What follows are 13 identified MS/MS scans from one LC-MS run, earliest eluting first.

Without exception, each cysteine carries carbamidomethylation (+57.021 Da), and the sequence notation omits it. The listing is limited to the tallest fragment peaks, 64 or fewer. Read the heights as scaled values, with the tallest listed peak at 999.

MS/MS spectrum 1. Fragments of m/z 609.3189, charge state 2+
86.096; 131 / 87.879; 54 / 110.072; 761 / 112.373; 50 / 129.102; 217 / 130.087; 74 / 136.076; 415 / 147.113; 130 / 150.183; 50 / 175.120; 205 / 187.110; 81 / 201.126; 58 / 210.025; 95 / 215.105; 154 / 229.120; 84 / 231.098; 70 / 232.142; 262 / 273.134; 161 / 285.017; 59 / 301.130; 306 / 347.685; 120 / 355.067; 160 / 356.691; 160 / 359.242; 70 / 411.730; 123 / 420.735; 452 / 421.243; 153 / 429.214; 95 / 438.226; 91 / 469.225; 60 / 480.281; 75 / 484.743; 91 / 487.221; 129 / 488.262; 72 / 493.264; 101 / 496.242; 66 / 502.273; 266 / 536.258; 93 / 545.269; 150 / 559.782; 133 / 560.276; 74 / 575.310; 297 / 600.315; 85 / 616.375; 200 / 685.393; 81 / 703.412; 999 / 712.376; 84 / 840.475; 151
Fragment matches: 147.11 y1 | 616.38 y5 | 703.41 y6 | 840.48 y7 | 420.74 y7²⁺ | 502.27 y8²⁺ | 559.78 y9²⁺ | 215.11 b2 | 536.26 b9²⁺ | 129.10 y1-H2O | 130.09 y1-NH3 | 685.39 y6-H2O | 411.73 y7-H2O²⁺ | 493.26 y8-H2O²⁺ | 187.11 a2 | 600.32 p-H2O²⁺ | 273.13 int(YH-CO) | 301.13 int(YH) | 86.10 immonium L/I | 110.07 immonium H | 136.08 immonium Y
Best hit: VDYHSEAIRK
Chance of being right: 99%
Precursor error: +2.6 ppm | Protein match: Immunoglobulin A1 protease (iga, Q97QP7)

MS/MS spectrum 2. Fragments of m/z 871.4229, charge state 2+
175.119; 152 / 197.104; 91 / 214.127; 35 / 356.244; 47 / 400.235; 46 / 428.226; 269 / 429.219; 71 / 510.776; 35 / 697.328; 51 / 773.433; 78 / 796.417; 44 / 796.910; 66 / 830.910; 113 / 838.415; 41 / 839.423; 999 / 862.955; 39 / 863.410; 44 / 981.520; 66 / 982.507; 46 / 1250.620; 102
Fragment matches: 175.12 y1 | 773.43 y7 | 981.52 y9 | 214.13 b2 | 428.23 b4 | 1250.62 y12-CH4SO | 197.10 b2-NH3 | 697.33 b7-CH4SO | 839.42 p-CH4SO²⁺
Best hit: GRVDGM[Oxidation]EAHGNSQIVR
Chance of being right: 90%
Precursor error: -0.8 ppm | Protein match: Elongation factor G (fusA, Q04MH7)

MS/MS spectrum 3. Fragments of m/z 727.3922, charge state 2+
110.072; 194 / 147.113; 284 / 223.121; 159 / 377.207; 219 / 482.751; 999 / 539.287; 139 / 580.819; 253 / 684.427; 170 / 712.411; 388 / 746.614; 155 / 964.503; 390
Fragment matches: 147.11 y1 | 377.21 y3 | 712.41 b7 | 964.50 b9 | 482.75 b9²⁺ | 539.29 b10²⁺ | 580.82 b11-H2O²⁺ | 110.07 immonium H
Best hit: RAGINTVHDLTEK
Chance of being right: 90%
Precursor error: +0.9 ppm | Protein match: DNA-directed RNA polymerase subunit alpha (rpoA, Q04ML1)

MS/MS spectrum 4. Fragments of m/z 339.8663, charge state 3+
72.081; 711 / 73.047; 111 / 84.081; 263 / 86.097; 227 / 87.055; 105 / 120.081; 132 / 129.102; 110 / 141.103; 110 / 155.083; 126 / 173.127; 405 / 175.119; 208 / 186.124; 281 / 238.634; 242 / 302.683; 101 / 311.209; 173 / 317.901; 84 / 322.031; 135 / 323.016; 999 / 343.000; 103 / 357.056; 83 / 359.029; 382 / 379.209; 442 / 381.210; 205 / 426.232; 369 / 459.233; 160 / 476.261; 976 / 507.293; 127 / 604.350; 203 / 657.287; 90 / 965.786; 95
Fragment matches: 175.12 y1 | 379.21 y3 | 476.26 y4 | 238.63 y4²⁺ | 459.23 y4-NH3 | 311.21 b3-H2O | 426.23 b4-NH3 | 155.08 int(PG) | 72.08 immonium V | 84.08 immonium K-NH3 | 86.10 immonium L/I | 87.06 immonium N | 120.08 immonium F
Best hit: KSLNVPGFR
Chance of being right: 90%
Precursor error: +0.3 ppm | Protein match: Trigger factor (tig, Q04M73)

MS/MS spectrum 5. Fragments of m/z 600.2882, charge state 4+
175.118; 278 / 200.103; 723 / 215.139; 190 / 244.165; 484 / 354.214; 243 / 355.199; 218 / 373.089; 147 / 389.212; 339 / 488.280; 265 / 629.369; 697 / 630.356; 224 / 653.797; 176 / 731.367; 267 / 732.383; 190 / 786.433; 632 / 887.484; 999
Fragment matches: 175.12 y1 | 389.21 y3 | 488.28 y4 | 731.37 y6 | 653.80 b11²⁺
Best hit: KSDTNTPNRYETIM[Oxidation]DQVVDR
Chance of being right: 90%
Precursor error: +0.3 ppm | Protein match: Phosphoenolpyruvate carboxylase (ppc, Q97QX6)

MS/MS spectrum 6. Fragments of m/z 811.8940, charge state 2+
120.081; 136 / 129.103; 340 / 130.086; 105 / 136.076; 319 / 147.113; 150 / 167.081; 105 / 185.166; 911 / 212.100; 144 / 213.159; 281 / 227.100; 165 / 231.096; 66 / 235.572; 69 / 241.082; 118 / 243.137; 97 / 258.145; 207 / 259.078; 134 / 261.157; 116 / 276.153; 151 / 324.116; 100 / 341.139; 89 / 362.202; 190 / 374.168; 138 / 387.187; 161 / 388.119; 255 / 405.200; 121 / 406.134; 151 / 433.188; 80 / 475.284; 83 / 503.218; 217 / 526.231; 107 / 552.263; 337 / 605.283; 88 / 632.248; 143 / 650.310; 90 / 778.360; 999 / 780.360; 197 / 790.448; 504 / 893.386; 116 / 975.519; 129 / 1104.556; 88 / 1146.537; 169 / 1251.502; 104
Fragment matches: 147.11 y1 | 261.16 y3 | 362.20 y4 | 475.28 y5 | 790.45 y8 | 975.52 y10 | 1104.56 y11 | 129.10 y1-H2O | 130.09 y1-NH3 | 120.08 immonium F | 136.08 immonium Y
Best hit: SGYPNEGQPAFITGGK
Chance of being right: 90%
Precursor error: -0.1 ppm | Protein match: Pullulanase A (spuA, A0A0H2ZL64)

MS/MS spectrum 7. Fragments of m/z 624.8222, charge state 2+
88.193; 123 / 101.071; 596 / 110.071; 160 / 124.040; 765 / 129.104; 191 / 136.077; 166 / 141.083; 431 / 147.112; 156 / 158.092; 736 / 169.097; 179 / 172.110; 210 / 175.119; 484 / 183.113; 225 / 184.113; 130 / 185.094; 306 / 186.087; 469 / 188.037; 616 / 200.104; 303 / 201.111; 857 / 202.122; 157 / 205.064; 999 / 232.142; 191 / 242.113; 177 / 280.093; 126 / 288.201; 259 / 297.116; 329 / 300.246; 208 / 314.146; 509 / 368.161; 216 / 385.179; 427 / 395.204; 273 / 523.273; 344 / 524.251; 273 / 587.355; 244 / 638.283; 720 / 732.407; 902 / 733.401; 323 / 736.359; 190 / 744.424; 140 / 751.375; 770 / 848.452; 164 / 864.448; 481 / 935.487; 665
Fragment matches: 175.12 y1 | 232.14 y2 | 395.20 y3 | 524.25 y4 | 638.28 y5 | 751.38 y6 | 864.45 y7 | 935.49 y8 | 186.09 b2 | 314.15 b3 | 385.18 b4 | 523.27 y9-H2O²⁺ | 297.12 b3-NH3 | 368.16 b4-NH3 | 158.09 a2 | 172.11 int(AQ-CO) | 200.10 int(AQ) | 101.07 immonium Q | 136.08 immonium Y
Best hit: NAQALLNEYGR
Chance of being right: 99%
Precursor error: +3.2 ppm | Protein match: Pyruvate kinase (pyk, A0A0H2ZQE0)

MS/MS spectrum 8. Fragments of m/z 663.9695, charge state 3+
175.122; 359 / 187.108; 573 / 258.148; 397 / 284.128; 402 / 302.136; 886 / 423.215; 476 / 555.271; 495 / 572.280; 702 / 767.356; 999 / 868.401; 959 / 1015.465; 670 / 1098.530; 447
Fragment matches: 767.36 y6 | 868.40 y7 | 1015.47 y8 | 187.11 b2 | 302.14 b3 | 258.15 y2-H2O | 284.13 b3-H2O
Best hit: VSDVAESTGEFTSEQFEK
Chance of being right: 90%
Precursor error: +0.8 ppm | Protein match: Stress response regulator gls24 homolog (SPD_1590, A0A0H2ZNN3)

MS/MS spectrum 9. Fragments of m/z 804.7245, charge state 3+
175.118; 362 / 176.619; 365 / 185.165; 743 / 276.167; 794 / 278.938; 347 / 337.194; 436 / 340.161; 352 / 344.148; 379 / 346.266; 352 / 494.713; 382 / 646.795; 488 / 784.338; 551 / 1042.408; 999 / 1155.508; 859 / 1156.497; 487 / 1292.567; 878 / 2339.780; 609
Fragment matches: 175.12 y1 | 276.17 y2 | 784.34 y6 | 1042.41 y8 | 1155.51 y9 | 1292.57 y10 | 646.80 y10²⁺ | 185.17 a2
Best hit: LVKDDVYTSVHLEEYESETR
Chance of being right: 90%
Precursor error: +1.0 ppm | Protein match: DNA-directed RNA polymerase subunit beta (rpoB, Q04IK6)

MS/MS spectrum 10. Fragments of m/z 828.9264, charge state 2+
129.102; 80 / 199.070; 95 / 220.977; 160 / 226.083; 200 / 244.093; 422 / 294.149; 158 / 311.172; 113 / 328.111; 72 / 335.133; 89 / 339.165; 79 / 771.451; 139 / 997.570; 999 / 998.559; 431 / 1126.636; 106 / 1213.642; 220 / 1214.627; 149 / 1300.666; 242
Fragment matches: 997.57 y9 | 1213.64 y11 | 1300.67 y12 | 244.09 b2 | 226.08 b2-H2O | 339.17 b3-H2O
Best hit: ENISSEPEAVEIIAR
Chance of being right: 90%
Precursor error: +1.0 ppm | Protein match: DNA-directed DNA polymerase (dnaX, A0A0H2ZNH8)

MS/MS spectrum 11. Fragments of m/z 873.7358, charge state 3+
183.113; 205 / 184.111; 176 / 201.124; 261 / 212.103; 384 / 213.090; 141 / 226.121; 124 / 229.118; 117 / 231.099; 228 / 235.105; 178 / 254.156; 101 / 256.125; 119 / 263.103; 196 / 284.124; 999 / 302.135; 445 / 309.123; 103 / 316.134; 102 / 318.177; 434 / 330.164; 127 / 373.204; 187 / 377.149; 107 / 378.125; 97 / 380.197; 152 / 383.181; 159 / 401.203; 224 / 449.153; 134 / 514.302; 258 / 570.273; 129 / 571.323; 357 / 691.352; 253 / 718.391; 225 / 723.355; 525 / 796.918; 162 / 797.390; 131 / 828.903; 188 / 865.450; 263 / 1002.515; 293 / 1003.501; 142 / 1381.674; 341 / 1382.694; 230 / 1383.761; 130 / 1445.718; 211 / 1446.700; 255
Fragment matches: 318.18 y3 | 514.30 y5 | 571.32 y6 | 718.39 y7 | 865.45 y8 | 1002.52 y9 | 1445.72 y13 | 723.36 y13²⁺ | 828.90 y15²⁺ | 302.14 b3 | 401.20 b4 | 691.35 y13-CH4SO²⁺ | 284.12 b3-H2O | 201.12 int(EV-CO) | 212.10 int(NP) | 229.12 int(EV) | 231.10 int(TE) | 263.10 int(DF) | 316.13 int(PAM[Oxidation]) | 330.16 int(TEV) | 377.15 int(FDN) | 380.20 int(PNPA)
Best hit: ATEVADFDNPNPAM[Oxidation]QHFFGPVGNK
Chance of being right: 90%
Precursor error: -0.2 ppm | Protein match: Immunoglobulin A1 protease (iga, Q97QP7)

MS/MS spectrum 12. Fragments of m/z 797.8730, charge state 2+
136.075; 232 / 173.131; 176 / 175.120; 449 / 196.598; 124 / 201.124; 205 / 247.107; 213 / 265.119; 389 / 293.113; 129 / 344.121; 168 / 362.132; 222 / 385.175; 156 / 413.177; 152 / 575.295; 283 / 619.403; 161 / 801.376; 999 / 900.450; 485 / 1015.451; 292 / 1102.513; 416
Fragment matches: 175.12 y1 | 575.30 y4 | 801.38 y6 | 900.45 y7 | 1102.51 y9 | 293.11 b2 | 362.13 b3-H2O | 265.12 a2 | 201.12 int(SL) | 136.08 immonium Y
Best hit: EYSLSDVPEWVDR
Chance of being right: 99%
Precursor error: +0.2 ppm | Protein match: Cell shape-determining protein (SPD_1380, A0A0H2ZR55)

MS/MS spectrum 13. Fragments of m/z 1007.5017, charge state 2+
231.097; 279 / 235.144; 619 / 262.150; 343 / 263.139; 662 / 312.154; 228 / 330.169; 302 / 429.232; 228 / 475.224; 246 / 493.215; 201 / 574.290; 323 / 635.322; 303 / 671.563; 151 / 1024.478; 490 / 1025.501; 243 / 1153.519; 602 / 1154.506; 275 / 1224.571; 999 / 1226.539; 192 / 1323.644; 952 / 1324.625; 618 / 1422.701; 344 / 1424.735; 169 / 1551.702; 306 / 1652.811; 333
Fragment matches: 262.15 y2 | 635.32 y5 | 1024.48 y8 | 1153.52 y9 | 1224.57 y10 | 1323.64 y11 | 1422.70 y12 | 1652.81 y14 | 263.14 b2 | 574.29 b5-H2O | 235.14 a2 | 231.10 int(TE) | 312.15 int(VTE-H2O) | 330.17 int(VTE) | 429.23 int(VTEV)
Best hit: VYVTEVVAENFQMLESR
Chance of being right: 99%
Precursor error: +0.6 ppm | Protein match: Single-stranded DNA-binding protein (ssb, P66854)

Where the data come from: The study's record names Streptococcus pneumoniae TIGR4 and Streptococcus pneumoniae D39. Sample details: strain: TIGR4; genotype: wild type; material: cell lysate; extract: size-exclusion fractions 4-5, >10 kDa, SDS-PAGE band. The protein sample was treated with trypsin for digestion. Which instrument? Q Exactive HF.